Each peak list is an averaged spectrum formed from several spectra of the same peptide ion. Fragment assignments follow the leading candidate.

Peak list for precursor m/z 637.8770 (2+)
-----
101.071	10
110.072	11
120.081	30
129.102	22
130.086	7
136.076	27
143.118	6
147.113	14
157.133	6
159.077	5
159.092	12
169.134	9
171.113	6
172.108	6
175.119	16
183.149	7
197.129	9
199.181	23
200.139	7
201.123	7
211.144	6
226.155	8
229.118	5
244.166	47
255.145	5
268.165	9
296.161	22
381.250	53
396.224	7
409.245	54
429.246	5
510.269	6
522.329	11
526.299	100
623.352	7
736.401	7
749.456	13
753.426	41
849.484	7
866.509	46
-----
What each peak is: imm. Q = 101.071; y1-H2O = 129.102; y1-NH3 = 130.086; y1 = 147.113; int. LP-CO = 183.149; int. LP = 211.144; y2-H2O = 226.155; y2 = 244.166; a3 = 268.165; b3 = 296.161; a4 = 381.250; int. LPGQ = 396.224; b4 = 409.245; y4 = 429.246; b5 = 522.329; y5 = 526.299; y7-NH3 = 736.401; b7 = 749.456; y7 = 753.426; y8-NH3 = 849.484; y8 = 866.509
Interpretation: Q[Gln->pyro-Glu]ALILNLPGQPK (99%)
Modifications: cyclisation to pyroglutamate on Q1 | Calculated mass: 1273.7394 Da | Cleavages seen: 7 of 11 | Protein's organism: Escherichia coli | Residues whose order the peaks leave open: Q1-L3, N6-L7, G9-Q10

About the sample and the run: Sample organism: Escherichia coli. Tandem mass spectra were obtained by HCD.